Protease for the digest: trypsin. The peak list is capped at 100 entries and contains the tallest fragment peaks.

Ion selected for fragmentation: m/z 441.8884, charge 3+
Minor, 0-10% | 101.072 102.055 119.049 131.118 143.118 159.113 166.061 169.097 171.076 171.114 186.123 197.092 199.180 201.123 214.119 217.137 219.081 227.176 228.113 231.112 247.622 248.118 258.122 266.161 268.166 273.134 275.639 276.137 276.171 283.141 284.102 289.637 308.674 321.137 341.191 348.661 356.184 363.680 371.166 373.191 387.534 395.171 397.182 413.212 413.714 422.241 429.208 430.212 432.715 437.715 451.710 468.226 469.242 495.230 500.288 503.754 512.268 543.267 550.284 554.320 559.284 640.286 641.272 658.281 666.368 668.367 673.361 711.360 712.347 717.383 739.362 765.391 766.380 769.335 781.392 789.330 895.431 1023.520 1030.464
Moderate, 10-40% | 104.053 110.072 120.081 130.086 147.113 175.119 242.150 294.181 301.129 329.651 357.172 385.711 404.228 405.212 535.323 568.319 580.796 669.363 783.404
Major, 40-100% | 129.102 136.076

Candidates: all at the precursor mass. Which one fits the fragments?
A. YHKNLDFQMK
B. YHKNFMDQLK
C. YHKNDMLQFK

Answer: C

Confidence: 0.99
What each peak is:
imm. Q 101.072
imm. M 104.053
imm. H 110.072
imm. F 120.081
y1-H2O+ 129.102
y1-NH3+ 130.086
imm. Y 136.076
y1+ 147.113
LQ internal 242.150
HK internal 266.161
y4++ 268.166
a2+ 273.134
y2-H2O+ 276.171
y2+ 294.181
b2+ 301.129
b5-NH3++ 321.137
b5++ 329.651
MLQ internal 373.191
y9+++ 387.534
b6++ 395.171
y3-H2O+ 404.228
y3-NH3+ 405.212
y3+ 422.241
b7++ 451.710
HKND internal 495.230
y8-NH3++ 503.754
y8++ 512.268
y4+ 535.323
b4+ 543.267
y9++ 580.796
b5-H2O+ 640.286
b5-NH3+ 641.272
y5+ 666.368
y6+ 781.392
b6+ 789.330
y7+ 895.431
y8+ 1023.520